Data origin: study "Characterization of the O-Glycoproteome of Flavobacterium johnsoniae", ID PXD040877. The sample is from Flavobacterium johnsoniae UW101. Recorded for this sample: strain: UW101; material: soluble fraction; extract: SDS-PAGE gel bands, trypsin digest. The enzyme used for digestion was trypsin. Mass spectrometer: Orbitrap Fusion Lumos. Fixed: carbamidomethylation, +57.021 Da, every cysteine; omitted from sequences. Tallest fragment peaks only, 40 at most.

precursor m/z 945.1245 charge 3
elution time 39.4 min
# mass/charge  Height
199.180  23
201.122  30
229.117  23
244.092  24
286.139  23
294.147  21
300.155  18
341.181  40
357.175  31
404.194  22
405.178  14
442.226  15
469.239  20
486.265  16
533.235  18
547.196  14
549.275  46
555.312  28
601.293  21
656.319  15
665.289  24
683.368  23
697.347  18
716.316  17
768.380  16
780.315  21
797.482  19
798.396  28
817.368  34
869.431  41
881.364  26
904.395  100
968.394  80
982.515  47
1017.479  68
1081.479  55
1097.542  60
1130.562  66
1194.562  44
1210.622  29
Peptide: TPDKIQDAIDLGADSVIISTDDQQM[Oxidation]K - 0.99
Modified residues: oxidation on M25 | Explained intensity: 92% | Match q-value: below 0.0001 | Protein match: Alcohol dehydrogenase GroES domain protein (Fjoh_3293, A5FER6) | Location: 210-235 | Protein's organism: Flavobacterium johnsoniae | Residues whose order the peaks leave open: T1-K4, G12-V16, D22-Q24, M25-K26
Peak labels: [(201.122, "internal IS"), (229.117, "internal ID"), (244.092, "internal QD"), (286.139, "a3"), (294.147, "y2"), (300.155, "internal DAI"), (341.181, "internal PDK"), (357.175, "internal IQD"), (404.194, "y3-H2O"), (405.178, "y3-NH3"), (442.226, "b4"), (486.265, "y4-CH4SO"), (533.235, "y4-NH3"), (549.275, "b10++"), (555.312, "b5"), (601.293, "y5-CH4SO"), (665.289, "y5"), (683.368, "b6"), (697.347, "internal PDKIQD"), (716.316, "y6-CH4SO"), (780.315, "y6"), (798.396, "b7"), (817.368, "y7-CH4SO"), (869.431, "b8"), (881.364, "y7"), (904.395, "y8-CH4SO"), (968.394, "y8"), (982.515, "b9"), (1017.479, "y9-CH4SO"), (1081.479, "y9"), (1097.542, "b10"), (1130.562, "y10-CH4SO"), (1194.562, "y10"), (1210.622, "b11")]